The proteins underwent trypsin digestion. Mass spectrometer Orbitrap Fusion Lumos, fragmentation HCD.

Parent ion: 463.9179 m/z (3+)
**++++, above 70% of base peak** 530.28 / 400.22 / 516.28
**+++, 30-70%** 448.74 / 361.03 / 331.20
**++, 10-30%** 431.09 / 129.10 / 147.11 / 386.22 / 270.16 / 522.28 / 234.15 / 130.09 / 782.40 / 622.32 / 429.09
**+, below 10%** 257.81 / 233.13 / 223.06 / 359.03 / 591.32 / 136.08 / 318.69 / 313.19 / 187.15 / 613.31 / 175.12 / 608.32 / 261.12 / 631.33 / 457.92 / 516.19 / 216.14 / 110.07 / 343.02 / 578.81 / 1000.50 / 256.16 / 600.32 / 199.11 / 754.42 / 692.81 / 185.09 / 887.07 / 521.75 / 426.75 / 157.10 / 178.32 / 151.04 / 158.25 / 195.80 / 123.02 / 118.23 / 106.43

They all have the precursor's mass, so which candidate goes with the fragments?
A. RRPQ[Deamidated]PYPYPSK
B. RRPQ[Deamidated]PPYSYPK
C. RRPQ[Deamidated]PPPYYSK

A.

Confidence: high
Peaks accounted for: 129.10 is y(1)-H2O | 130.09 is y(1)-NH3 | 136.08 is imm(Y) | 147.11 is y(1) | 157.10 is y(3)-H2O^2 | 185.09 is PS internal | 216.14 is y(2)-H2O | 233.13 is PY-CO internal | 234.15 is y(2) | 261.12 is PY internal | 270.16 is b(4)^2 | 318.69 is b(5)^2 | 331.20 is y(3) | 400.22 is b(6)^2 | 448.74 is b(7)^2 | 457.92 is parent-H2O^3 | 522.28 is b(4)-NH3 | 530.28 is b(8)^2 | 578.81 is b(9)^2 | 591.32 is y(5) | 608.32 is y(10)-H2O^2 | 613.31 is b(10)-H2O^2 | 622.32 is b(10)^2 | 782.40 is b(6)-NH3